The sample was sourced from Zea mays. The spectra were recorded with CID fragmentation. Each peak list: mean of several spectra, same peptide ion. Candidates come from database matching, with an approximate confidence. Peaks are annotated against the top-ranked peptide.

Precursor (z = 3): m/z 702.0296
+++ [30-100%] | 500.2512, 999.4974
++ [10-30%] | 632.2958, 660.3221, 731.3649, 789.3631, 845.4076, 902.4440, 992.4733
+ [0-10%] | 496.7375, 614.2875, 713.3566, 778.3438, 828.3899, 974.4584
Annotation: y8²⁺ 500.2512, b6-H2O 614.2875, b6 632.2958, y5 660.3221, b7-H2O 713.3566, b7 731.3649, y6 789.3631, b8 845.4076, y7 902.4440, b9-H2O 974.4584, b9 992.4733, y8 999.4974
Possible peptides:
1) TIC(+57.02)SGLVNFLPIEELQDR (0.90)
Mods: carbamidomethylation on C3; Formula: C92H150N24O30S; Calculated mass: 2103.0670 Da; Intensity explained: 92%; Bond coverage: 8 of 17; Stretches of unproven order: T1-L6, E14-R18